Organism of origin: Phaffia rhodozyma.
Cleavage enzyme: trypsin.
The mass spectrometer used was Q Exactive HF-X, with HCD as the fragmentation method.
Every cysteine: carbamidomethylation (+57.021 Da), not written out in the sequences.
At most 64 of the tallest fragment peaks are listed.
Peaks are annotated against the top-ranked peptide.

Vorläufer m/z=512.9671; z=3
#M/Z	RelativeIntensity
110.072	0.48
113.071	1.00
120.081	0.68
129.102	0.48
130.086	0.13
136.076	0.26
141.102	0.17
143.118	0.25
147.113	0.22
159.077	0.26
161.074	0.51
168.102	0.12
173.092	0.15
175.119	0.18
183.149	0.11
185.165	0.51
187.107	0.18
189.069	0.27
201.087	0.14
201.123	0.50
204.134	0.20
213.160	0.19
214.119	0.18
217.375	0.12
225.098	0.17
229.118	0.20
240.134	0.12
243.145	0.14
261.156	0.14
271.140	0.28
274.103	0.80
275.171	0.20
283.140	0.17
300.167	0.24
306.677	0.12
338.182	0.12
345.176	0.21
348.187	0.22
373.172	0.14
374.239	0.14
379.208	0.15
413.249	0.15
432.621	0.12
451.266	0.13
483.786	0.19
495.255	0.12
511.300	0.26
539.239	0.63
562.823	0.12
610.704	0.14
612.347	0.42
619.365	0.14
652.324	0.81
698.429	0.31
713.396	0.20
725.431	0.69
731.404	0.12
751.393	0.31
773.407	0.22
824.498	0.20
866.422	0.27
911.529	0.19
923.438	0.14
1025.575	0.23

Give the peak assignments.
imm. H (110.072), y1-H2O (129.102), y1-NH3 (130.086), y1 (147.113), y2-NH3 (187.107), y2 (204.134), y3 (275.171), b2-NH3 (283.140), b2 (300.167), y6++ (306.677), int THV (338.182), y4 (374.239), b3 (413.249), int VLTH (451.266), y5 (511.300), y11++ (562.823), y6 (612.347), y12++ (619.365), b6 (713.396), y7 (725.431), y8 (824.498), y9 (911.529), y10 (1025.575)

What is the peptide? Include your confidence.
  GK[GG]LVNSVLTHVAGK (0.99)
Further peaks fit a co-eluting peptide: TGDVICFGR, 2+, precursor 512.75. Ions: b2 (159.077), y1 (175.119), b3 (274.103), b4 (373.172), y3 (379.208), y4 (539.239), y5 (652.324), y6 (751.393), y7 (866.422), y8 (923.438)